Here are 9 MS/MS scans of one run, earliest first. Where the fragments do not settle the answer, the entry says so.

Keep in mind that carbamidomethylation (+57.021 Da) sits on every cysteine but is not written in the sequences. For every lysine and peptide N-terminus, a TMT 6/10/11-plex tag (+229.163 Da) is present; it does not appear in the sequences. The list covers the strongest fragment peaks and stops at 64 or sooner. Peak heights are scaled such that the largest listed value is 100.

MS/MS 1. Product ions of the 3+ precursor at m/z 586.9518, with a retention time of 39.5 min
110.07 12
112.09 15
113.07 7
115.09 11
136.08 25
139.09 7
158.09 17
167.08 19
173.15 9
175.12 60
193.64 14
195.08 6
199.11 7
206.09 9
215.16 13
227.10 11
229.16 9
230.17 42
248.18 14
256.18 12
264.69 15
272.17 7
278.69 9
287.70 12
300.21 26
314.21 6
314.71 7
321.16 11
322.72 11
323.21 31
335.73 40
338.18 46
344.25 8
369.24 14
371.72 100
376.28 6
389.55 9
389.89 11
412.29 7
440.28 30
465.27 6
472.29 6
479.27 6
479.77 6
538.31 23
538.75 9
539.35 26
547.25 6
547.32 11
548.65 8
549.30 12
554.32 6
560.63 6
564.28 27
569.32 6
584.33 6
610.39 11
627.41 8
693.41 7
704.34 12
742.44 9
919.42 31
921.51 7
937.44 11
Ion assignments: 175.12 y1 +R, 338.18 y2 +Y, 564.28 y4 +PE, 193.64 b1 2+ +R, 229.16 b2 2+ +A, 278.69 b3 2+ +V, 627.41 b4 +A, 314.21 b4 2+, 742.44 b5 +N(deam), 371.72 b5 2+, 158.09 y1-NH3, 321.16 y2-NH3, 547.25 y4-NH3, 704.34 y6-H2O, 919.42 y9-H3PO4, 440.28 b2-NH3, 539.35 b3-NH3, 610.39 b4-NH3, 549.30 b10-H3PO4 2+, 199.11 int PE-CO, 227.10 int PE, 112.09 immonium R-NH3, 136.08 immonium Y, 230.17 intact tag
Ranked matches:
  RAVAN(deam)GGT(ph)ASPEYR (fairly high)
Source protein: Rho guanine nucleotide exchange factor 26 (ARHGEF26, Q96DR7)
Protein positions: 89-102
Measured neutral mass: 1757.834 Da

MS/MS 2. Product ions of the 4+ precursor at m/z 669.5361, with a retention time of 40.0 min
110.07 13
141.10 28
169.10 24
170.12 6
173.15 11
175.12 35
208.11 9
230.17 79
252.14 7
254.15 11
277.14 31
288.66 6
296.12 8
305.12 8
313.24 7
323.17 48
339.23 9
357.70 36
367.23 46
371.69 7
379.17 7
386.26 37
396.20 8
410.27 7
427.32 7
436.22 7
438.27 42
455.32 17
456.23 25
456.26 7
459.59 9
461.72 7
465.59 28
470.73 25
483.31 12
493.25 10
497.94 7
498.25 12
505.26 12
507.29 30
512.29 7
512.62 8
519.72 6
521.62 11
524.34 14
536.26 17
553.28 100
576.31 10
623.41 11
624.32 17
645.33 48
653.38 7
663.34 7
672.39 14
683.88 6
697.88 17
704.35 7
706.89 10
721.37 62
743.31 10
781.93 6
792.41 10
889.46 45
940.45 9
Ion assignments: 175.12 y1 +R, 456.23 y4 +GSH, 553.28 y5 +P, 277.14 y5 2+, 624.32 y6 +A, 721.37 y7 +P, 792.41 y8 +A, 889.46 y9 +P, 672.39 y11 2+ +PK, 367.23 b1 +H, 438.27 b2 +A, 536.26 y5-NH3, 704.35 y7-NH3, 706.89 y12-H3PO4 2+, 507.29 b3-H3PO4, 254.15 b3-H3PO4 2+, 339.23 a1, 410.27 a2, 141.10 int PA-CO, 169.10 int PA, 323.17 int PAPG, 379.17 int PGSH, 427.32 int PK-CO, 455.32 int PK, 623.41 int PKPA, 110.07 immonium H, 230.17 intact tag
Ranked matches:
  HAS(ph)S(ph)S(ph)PES(ph)PKPAPAPGSHR (high)
Source protein: Serine/arginine repetitive matrix protein 2 (SRRM2, Q9UQ35)
Protein positions: 433-451
Measured neutral mass: 2674.115 Da

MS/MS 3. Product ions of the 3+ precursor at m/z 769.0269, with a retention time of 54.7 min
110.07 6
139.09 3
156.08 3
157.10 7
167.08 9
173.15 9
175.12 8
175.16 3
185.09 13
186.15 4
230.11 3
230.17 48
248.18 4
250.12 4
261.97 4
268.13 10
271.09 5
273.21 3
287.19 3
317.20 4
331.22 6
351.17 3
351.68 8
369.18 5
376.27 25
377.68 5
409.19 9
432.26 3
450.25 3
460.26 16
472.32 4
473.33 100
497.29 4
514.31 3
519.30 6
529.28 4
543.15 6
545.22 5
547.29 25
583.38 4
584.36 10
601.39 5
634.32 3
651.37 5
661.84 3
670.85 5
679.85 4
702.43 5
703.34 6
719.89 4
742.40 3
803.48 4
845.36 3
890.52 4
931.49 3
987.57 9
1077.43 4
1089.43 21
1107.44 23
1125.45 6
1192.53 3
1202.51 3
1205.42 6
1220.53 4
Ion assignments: 376.27 y1 +K, 473.33 y2 +P, 601.39 y3 +Q, 702.43 y4 +T, 803.48 y5 +T, 890.52 y6 +S, 987.57 y7 +P, 331.22 b1 +T, 460.26 b2 +Q(deam), 1205.42 b8, 583.38 y3-H2O, 584.36 y3-NH3, 529.28 b3-H3PO4, 703.34 b5-H3PO4, 1107.44 b8-H3PO4, 1220.53 b9-H3PO4, 432.26 a2, 157.10 int PS-CO, 167.08 int PS-H2O, 185.09 int PS, 230.11 int TQ, 230.17 intact tag
Ranked matches:
  TQ(deam)S(ph)SSCEDLPSTTQPK (fairly high)
Source protein: Isoform 3 of Peripheral plasma membrane protein CASK (CASK, O14936-3)
Protein positions: 567-582
Measured neutral mass: 2304.059 Da

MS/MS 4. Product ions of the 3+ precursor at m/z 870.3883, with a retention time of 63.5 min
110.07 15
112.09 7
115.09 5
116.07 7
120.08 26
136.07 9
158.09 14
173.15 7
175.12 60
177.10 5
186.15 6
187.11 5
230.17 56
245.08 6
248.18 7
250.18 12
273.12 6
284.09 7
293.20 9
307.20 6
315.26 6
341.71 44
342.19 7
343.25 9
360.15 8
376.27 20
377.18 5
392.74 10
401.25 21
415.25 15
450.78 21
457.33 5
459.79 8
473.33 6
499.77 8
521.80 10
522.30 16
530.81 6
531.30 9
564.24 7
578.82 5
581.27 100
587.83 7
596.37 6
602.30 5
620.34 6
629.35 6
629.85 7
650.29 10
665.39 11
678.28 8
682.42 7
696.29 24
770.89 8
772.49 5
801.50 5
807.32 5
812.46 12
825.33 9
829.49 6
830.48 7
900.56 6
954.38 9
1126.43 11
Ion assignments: 175.12 y1 +R, 377.18 y3 +SD, 581.27 y5 +GF, 696.29 y6 +N(deam), 825.33 y7 +E, 954.38 y8 +E, 1126.43 y10 +GD, 343.25 b1 +I, 250.18 b2 2+ +R, 307.20 b3 2+ +N, 530.81 b7 2+, 587.83 b8 2+ +N, 158.09 y1-NH3, 273.12 y2-NH3, 360.15 y3-NH3, 564.24 y5-NH3, 678.28 y6-H2O, 807.32 y7-H2O, 596.37 b3-NH3, 682.42 b4-H2O, 341.71 b4-H2O 2+, 829.49 b5-H2O, 830.48 b5-NH3, 415.25 b5-H2O 2+, 521.80 b7-H2O 2+, 522.30 b7-NH3 2+, 578.82 b8-H2O 2+, 629.35 b9-H3PO4 2+, 315.26 a1, 245.08 int DE, 112.09 immonium R-NH3, 120.08 immonium F, 230.17 intact tag, 629.85 b9-H3PO4 2+ isotope
Ranked matches:
  IRNSFVNNT(ph)QGDEEN(deam)GFSDR (fairly high)
Source protein: Rho GTPase-activating protein 5 (ARHGAP5, Q13017)
Protein positions: 1121-1140
Measured neutral mass: 2608.143 Da

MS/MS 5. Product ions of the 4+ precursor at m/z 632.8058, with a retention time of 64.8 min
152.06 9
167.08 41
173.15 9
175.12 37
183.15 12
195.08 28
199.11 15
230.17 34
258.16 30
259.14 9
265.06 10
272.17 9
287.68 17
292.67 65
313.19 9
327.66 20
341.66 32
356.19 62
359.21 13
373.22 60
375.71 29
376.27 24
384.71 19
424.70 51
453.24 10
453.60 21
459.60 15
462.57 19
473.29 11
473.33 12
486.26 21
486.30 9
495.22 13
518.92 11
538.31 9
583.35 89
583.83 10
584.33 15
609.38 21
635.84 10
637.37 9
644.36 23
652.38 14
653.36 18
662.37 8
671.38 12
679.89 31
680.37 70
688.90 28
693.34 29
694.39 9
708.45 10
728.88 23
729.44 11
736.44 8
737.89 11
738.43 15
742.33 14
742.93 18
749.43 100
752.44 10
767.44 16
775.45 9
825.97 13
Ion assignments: 175.12 y1 +R, 373.22 y3 +PT, 486.30 y4 +L, 583.35 y5 +P, 359.21 b1 +E, 258.16 b2 2+ +R, 341.66 b3 2+ +S(ph), 742.33 b10 2+, 495.22 b10 3+, 259.14 y2-NH3, 356.19 y3-NH3, 652.38 y6-H3PO4, 749.43 y7-H3PO4, 742.93 y14-H3PO4 2+, 584.33 b3-H3PO4, 292.67 b3-H3PO4 2+, 424.70 b5-H3PO4 2+, 693.34 b10-H3PO4 2+, 199.11 int PT, 265.06 int S(ph)P, 313.19 int NVV, 538.31 int PLRGN, 637.37 int PLRGNV, 230.17 intact tag
Ranked matches:
  ERS(ph)PS(ph)PLRGNVVPS(ph)PLPTR (high)
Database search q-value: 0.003
Source protein: Calcium-regulated heat-stable protein 1 (CARHSP1, Q9Y2V2)
Protein positions: 28-46
Measured neutral mass: 2527.194 Da

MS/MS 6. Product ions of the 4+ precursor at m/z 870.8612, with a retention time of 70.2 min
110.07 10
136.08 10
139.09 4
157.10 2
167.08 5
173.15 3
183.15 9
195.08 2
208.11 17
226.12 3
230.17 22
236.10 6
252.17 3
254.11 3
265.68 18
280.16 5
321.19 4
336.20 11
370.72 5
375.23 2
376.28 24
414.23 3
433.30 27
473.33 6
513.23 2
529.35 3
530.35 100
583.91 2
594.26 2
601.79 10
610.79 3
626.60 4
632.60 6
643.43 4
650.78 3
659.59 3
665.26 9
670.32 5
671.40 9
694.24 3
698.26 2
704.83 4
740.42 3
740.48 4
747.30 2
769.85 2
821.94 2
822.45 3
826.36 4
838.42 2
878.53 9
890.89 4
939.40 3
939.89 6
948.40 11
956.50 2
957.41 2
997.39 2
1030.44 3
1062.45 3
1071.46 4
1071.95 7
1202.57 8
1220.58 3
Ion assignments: 376.28 y1 +K, 433.30 y2 +G, 530.35 y3 +P, 265.68 y3 2+, 643.43 y4 +L, 740.48 y5 +P, 671.40 b4, 336.20 b4 2+, 650.78 b9 2+, 740.42 b5-H3PO4, 370.72 b5-H3PO4 2+, 414.23 b6-H3PO4 2+, 956.50 b7-H3PO4, 1202.57 b9-H3PO4, 601.79 b9-H3PO4 2+, 670.32 b10-H3PO4 2+, 997.39 b15-H3PO4 2+, 110.07 immonium H, 136.08 immonium Y, 230.17 intact tag
Ranked matches:
  GRLDS(ph)SEMDHS(ph)ENEDYTMSS(ph)PLPGK (very low)
  GRLDS(ph)SEMDHSENEDYTMS(ph)S(ph)PLPGK (very low)
  GRLDS(ph)SEMDHS(ph)ENEDYTMS(ph)SPLPGK (very low)
  GRLDS(ph)SEMDHSENEDYT(ph)MSS(ph)PLPGK (very low)
Same sequence; the site is what is uncertain.
Measured neutral mass: 3479.416 Da

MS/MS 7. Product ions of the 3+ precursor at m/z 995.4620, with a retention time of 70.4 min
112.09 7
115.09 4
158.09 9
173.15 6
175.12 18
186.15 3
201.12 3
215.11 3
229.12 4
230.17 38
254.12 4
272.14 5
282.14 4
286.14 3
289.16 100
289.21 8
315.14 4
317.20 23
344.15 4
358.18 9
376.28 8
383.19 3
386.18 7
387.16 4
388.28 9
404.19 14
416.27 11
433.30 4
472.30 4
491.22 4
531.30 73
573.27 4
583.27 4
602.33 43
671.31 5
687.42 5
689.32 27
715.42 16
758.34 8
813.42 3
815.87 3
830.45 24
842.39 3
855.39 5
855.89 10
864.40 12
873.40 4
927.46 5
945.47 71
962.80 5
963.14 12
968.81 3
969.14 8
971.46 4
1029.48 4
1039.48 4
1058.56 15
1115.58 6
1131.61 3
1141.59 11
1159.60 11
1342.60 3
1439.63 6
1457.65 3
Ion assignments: 175.12 y1 +R, 289.16 y3 +GG, 404.19 y4 +N(deam), 491.22 y5 +S, 689.32 y7 +PT, 317.20 b1 +S, 416.27 b2 +V, 531.30 b3 +D, 602.33 b4 +A, 715.42 b5 +L, 830.45 b6 +D, 945.47 b7 +D, 1058.56 b8 +L, 1159.60 b9 +T, 158.09 y1-NH3, 215.11 y2-NH3, 272.14 y3-NH3, 386.18 y4-H2O, 387.16 y4-NH3, 671.31 y7-H2O, 758.34 y8-H2O, 573.27 y12-H2O 2+, 815.87 y17-H3PO4 2+, 864.40 y18-H3PO4 2+, 971.46 y20-H3PO4 2+, 927.46 b7-H2O, 1141.59 b9-H2O, 289.21 a1, 388.28 a2, 687.42 a5, 1131.61 a9, 962.80 p-H3PO4 3+, 201.12 int LD-CO, 229.12 int LD, 286.14 int VDA, 344.15 int LDD, 112.09 immonium R-NH3, 230.17 intact tag, 963.14 p-H3PO4 3+ isotope
Ranked matches:
  SVDALDDLTPPS(ph)TAESGSRSPTSN(deam)GGR (fairly high)
Source protein: Lipolysis-stimulated lipoprotein receptor (LSR, Q86X29)
Protein positions: 493-519
Measured neutral mass: 2983.364 Da

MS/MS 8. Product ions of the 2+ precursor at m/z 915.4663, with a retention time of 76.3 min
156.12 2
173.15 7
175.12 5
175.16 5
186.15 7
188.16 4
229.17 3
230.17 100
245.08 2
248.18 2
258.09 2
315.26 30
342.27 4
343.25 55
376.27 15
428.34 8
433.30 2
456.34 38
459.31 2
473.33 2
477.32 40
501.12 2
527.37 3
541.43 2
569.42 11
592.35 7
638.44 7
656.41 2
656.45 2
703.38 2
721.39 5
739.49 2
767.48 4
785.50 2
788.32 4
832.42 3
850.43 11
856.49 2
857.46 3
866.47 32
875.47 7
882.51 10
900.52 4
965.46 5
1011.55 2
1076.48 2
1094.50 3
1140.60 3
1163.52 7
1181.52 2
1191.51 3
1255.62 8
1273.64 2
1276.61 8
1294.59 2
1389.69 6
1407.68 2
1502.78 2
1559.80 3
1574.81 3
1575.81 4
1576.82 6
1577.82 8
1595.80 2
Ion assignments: 376.27 y1 +K, 477.32 y2 +T, 592.35 y3 +D, 721.39 y4 +E, 850.43 y5 +E, 965.46 y6 +D, 1094.50 y7 +E, 343.25 b1 +L, 456.34 b2 +L, 569.42 b3 +L, 459.31 y2-H2O, 703.38 y4-H2O, 832.42 y5-H2O, 1163.52 y8-H3PO4, 1276.61 y9-H3PO4, 1389.69 y10-H3PO4, 638.44 b4-H3PO4, 767.48 b5-H3PO4, 882.51 b6-H3PO4, 1011.55 b7-H3PO4, 1140.60 b8-H3PO4, 1255.62 b9-H3PO4, 315.26 a1, 428.34 a2, 541.43 a3, 866.47 p-H3PO4 2+, 245.08 int ED, 230.17 intact tag
Ranked matches:
  LLLS(ph)EDEEDTK (high)
Measured neutral mass: 1828.918 Da

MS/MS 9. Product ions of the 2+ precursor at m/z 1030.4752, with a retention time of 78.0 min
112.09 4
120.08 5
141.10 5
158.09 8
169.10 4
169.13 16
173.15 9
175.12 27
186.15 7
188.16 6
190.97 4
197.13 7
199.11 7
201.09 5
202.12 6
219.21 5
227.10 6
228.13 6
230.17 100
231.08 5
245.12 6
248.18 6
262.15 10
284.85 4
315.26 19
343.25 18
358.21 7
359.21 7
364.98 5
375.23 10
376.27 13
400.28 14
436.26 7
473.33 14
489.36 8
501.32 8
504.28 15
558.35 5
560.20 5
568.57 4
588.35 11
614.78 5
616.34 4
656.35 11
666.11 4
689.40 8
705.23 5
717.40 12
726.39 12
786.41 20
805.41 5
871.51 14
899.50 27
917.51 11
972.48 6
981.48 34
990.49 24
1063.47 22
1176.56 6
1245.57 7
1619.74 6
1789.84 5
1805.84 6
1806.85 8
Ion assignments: 175.12 y1 +R, 262.15 y2 +S, 375.23 y3 +L, 504.28 y4 +E, 805.41 y7 +TAE, 343.25 b1 +L, 400.28 b2 +G, 501.32 b3 +T, 588.35 b4 +S, 717.40 b5 +E, 158.09 y1-NH3, 245.12 y2-NH3, 358.21 y3-NH3, 786.41 b6-H3PO4, 899.50 b7-H3PO4, 315.26 a1, 473.33 a3, 689.40 a5, 112.09 immonium R-NH3, 230.17 intact tag
Ranked matches:
  LGTSES(ph)LPCTAEELSR picked at isotope +1 (medium)
  LGTSESLPCT(ph)AEELSR picked at isotope +1 (very low)
Same sequence; the site is what is uncertain.
Source protein: Serine/threonine-protein kinase D2 (PRKD2, Q9BZL6)
Protein positions: 209-224
Measured neutral mass: 2058.936 Da (M+1 peak)

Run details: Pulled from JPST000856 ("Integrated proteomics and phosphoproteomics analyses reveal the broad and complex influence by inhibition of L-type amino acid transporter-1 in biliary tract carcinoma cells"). The sample comes from Homo sapiens. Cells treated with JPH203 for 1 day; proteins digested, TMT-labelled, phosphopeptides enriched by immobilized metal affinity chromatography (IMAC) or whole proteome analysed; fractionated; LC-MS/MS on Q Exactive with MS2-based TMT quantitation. Peptides were generated by digestion with trypsin. Instrument of acquisition: Q Exactive.